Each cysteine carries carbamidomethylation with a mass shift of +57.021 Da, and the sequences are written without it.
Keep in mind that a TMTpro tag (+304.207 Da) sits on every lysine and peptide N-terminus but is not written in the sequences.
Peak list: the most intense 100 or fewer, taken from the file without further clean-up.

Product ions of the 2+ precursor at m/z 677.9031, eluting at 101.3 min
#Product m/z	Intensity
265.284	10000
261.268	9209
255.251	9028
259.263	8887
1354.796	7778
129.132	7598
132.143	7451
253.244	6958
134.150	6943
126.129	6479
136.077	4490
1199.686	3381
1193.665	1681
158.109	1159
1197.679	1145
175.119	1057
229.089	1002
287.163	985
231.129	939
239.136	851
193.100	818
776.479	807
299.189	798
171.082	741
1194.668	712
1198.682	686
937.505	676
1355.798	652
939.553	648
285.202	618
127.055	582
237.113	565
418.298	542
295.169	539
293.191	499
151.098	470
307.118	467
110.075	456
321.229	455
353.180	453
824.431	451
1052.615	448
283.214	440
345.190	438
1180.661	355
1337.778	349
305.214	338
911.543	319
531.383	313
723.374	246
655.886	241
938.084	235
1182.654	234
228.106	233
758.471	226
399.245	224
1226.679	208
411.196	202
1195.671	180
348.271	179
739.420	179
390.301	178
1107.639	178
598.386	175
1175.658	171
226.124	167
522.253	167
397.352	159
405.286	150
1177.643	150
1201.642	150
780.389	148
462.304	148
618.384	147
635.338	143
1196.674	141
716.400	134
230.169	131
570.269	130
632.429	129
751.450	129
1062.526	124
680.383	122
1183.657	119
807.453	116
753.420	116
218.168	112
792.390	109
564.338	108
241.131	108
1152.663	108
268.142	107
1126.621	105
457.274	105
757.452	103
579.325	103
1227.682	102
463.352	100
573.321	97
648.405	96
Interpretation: LLTSGYLQR (0.90)
Mods: only the fixed ones | Elemental formula: C55[13C]7H104N14[15N]2O17 | Calculated mass: 1353.7941 Da | Error: -1.8 ppm | Cleavages seen: 7 of 8
Fragment matches: 126.13 (reporter) | 129.13 (reporter) | 132.14 (reporter) | 134.15 (reporter) | 136.08 (immonium Y) | 175.12 (y1) | 305.21 (cleaved tag) | 390.30 (a1) | 418.30 (b1) | 531.38 (b2) | 579.33 (y4) | 632.43 (b3) | 723.37 (y6) | 758.47 (b5-18) | 776.48 (b5) | 824.43 (y7) | 937.51 (y8) | 939.55 (b6) | 1052.62 (b7) | 1354.80 (parent) | 1355.80 (parent M+1)

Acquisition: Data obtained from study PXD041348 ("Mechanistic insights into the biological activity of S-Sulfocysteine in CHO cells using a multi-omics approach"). The sample derives from Cricetulus griseus. Experimental condition: run type: fraction series; strain: CHO-K1 GS; material: cells; extract: tryptic peptides, high pH reversed-phase fraction; fraction: fraction 4. Enzymatic digestion was performed using trypsin. Instrument used: timsTOF Pro.